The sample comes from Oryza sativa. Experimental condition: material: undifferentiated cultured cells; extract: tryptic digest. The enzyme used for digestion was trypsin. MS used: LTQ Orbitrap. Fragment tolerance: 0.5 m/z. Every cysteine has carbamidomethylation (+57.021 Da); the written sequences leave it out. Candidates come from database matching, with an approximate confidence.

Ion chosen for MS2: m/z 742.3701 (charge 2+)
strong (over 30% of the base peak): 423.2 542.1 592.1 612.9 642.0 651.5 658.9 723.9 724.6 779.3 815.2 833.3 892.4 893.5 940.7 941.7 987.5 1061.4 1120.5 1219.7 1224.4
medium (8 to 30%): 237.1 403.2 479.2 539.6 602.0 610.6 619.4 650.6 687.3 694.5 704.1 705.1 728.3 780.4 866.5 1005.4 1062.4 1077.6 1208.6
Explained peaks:
m/z 423.2: y3
m/z 651.5: y5
m/z 779.3: y6
m/z 892.4: y7
m/z 1005.4: y8
m/z 1120.5: y9
m/z 1219.7: y10
m/z 610.6: y10++
m/z 479.2: b4
m/z 592.1: b5
m/z 833.3: b7
m/z 1061.4: b9
m/z 1208.6: b10
m/z 687.3: b6-H2O
m/z 237.1: a2
m/z 780.4: y6 13C
m/z 893.5: y7 13C
m/z 1062.4: b9 13C
Putative IDs:
#1 TYVDLLQDLM(ox)EK	99%
Modified residues: oxidation on M10
Elemental formula: C65H106N14O23S
Monoisotopic mass: 1482.7276 Da
Bond coverage: 8 of 11
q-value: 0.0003
Observed mass: 1482.726 Da